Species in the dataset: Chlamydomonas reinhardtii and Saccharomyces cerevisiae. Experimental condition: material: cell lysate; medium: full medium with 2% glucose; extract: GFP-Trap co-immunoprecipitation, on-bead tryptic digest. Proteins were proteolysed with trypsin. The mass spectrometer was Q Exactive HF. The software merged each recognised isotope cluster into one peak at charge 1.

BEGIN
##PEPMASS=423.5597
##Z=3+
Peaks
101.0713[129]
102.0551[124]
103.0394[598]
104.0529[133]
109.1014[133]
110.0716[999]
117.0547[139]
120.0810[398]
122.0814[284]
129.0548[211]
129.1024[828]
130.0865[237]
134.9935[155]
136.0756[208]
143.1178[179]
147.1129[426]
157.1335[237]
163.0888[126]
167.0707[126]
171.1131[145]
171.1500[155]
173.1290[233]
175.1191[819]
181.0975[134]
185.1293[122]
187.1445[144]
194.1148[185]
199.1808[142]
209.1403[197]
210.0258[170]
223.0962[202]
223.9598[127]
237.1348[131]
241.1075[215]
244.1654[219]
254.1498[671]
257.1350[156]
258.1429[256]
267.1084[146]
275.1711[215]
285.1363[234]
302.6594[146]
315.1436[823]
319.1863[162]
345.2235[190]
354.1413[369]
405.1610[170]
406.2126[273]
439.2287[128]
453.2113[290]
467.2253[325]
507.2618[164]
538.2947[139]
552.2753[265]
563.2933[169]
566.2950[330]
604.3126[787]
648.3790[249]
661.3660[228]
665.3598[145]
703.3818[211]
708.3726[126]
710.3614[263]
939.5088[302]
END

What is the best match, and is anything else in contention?
LSEHVVPTMQK
Match confidence: high, 99%

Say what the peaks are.
- Q immonium, 101.07
- E immonium, 102.06
- M immonium, 104.05
- H immonium, 110.07
- y1-H2O, 129.10
- y1-NH3, 130.09
- y1, 147.11
- a2, 173.13
- y2-NH3, 258.14
- y2, 275.17
- y5^2, 302.66
- int SEH, 354.14
- y3, 406.21
- a4, 439.23
- int SEHV, 453.21
- b4, 467.23
- y4, 507.26
- a5, 538.29
- b5, 566.30
- y5, 604.31
- b6, 665.36
- y6, 703.38
- y8, 939.51